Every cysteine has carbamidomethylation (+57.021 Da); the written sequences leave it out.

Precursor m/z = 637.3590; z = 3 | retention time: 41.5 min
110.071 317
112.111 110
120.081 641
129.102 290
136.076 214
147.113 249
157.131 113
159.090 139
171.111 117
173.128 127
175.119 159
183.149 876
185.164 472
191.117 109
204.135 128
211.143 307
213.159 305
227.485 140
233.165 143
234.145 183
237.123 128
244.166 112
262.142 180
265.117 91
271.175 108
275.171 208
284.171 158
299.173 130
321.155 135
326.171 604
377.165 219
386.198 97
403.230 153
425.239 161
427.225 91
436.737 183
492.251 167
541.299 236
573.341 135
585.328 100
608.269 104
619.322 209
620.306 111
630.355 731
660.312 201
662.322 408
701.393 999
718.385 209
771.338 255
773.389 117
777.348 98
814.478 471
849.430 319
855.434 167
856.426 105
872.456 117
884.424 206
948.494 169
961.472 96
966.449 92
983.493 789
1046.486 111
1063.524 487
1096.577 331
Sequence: VLYLHDNQLLAGGLQAGK
Posterior probability: 99%
Precursor error: +6.8 ppm
Intensity explained: 40%
Stretches of unproven order: V1-L2, Y3-N7, G12-L14
Assigned peaks:
110.071	imm(H)
129.102	y1-H2O
136.076	imm(Y)
147.113	y1
185.164	a2
204.135	y2
213.159	b2
275.171	y3
299.173	internal-GLQ
403.230	y4
492.251	b8^2
630.355	y7
701.393	y8
814.478	y9
855.434	b7
983.493	b8
1096.577	b9

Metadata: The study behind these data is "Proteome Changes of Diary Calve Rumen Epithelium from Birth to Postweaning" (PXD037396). The sample material stems from Bos taurus. Experimental condition: strain: Holstein; material: rumen epithelium. Proteins were proteolysed with trypsin. For these measurements the instrument was Q Exactive HF and fragmentation was done by HCD.